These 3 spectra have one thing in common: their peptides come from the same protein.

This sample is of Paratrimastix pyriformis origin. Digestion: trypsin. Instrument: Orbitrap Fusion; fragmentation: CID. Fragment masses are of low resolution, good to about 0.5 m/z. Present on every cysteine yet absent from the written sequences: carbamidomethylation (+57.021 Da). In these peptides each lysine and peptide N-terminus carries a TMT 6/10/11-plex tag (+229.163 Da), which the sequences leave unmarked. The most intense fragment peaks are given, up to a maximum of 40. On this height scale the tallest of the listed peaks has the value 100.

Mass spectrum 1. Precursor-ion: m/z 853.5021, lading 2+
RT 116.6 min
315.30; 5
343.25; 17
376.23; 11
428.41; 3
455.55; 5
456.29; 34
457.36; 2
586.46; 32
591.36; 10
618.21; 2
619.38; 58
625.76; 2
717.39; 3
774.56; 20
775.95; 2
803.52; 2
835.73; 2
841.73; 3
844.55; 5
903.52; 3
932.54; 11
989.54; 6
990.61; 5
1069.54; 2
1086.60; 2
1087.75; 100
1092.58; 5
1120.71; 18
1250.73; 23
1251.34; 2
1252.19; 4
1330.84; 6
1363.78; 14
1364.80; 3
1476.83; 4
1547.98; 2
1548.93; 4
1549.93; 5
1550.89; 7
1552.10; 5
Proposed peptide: LLYPSEGMPIK (0.99)
Peak identities:
ion	m/z
y8+	1087.75
b3+	619.38
b2+	456.29
y3+	586.46
y9+	1250.73
y5+	774.56
b8+	1120.71
b1+	343.25
y10+	1363.78
b6+	932.54
y1+	376.23
a3+	591.36
b10+	1330.84
b7+	989.54
a1+	315.30
prec-H2O++	844.55
a8+	1092.58
y4+	717.39
y10+ iso1	1364.80
y6+	903.52
a2+	428.41
b5+	803.52
b2+ iso1	457.36
y8-H2O+	1069.54

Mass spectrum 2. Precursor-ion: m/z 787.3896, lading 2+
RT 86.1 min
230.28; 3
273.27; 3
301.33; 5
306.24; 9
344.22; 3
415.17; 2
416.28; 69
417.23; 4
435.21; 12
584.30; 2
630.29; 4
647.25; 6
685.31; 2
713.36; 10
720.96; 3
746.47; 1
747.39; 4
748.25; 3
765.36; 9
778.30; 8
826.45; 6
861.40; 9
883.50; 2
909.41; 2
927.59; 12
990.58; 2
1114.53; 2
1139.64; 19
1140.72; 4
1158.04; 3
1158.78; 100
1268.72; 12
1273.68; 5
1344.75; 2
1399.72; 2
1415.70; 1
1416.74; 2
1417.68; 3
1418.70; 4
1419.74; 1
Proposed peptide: ADPAELTPDEMR (0.99)
Peak identities:
ion	m/z
y10+	1158.78
b2+	416.28
b9+	1139.64
y3+	435.21
b7+	927.59
b10+	1268.72
b5+	713.36
y7+	861.40
y2+	306.24
y5+	647.25
b6+	826.45
b1+	301.33
y11+	1273.68
y5-NH3+	630.29
a1+	273.27
b7-H2O+	909.41
b4+	584.30
b11+	1399.72
y8+	990.58

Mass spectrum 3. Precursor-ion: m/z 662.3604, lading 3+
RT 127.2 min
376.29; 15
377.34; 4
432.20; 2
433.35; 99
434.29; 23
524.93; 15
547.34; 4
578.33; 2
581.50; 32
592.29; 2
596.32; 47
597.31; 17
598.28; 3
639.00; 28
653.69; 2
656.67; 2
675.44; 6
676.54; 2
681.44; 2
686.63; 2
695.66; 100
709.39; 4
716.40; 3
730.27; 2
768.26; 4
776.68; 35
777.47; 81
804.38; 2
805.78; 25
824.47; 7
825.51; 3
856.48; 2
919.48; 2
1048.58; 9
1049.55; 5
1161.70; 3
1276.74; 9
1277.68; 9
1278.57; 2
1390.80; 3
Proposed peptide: FGIQEDEIDLYGK (0.99)
Peak identities:
ion	m/z
b10++	695.66
y2+	433.35
y3+	596.32
y11++	776.68
b8++	581.50
b9++	639.00
b12++	805.78
y3+ iso1	597.31
y1+	376.29
b7++ or y7-H2O++	524.93
b9+	1276.74
b9+ iso1	1277.68
b7+	1048.58
y5+	824.47
b4+	675.44
b7+ iso1	1049.55
b3+	547.34
y4+	709.39
y5+ iso1	825.51
b8+	1161.70
b5+	804.38
b6+	919.48
b4+ iso1	676.54
y3-H2O+	578.33

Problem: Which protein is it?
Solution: formate--tetrahydrofolate ligase (PAPYR_5307, A0ABQ8UMU2).

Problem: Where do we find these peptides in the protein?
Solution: FGIQEDEIDLYGK (27-39), ADPAELTPDEMR (195-206), LLYPSEGMPIK (517-527).

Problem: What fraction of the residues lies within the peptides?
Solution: 6% coverage, from 36 of 639 residues.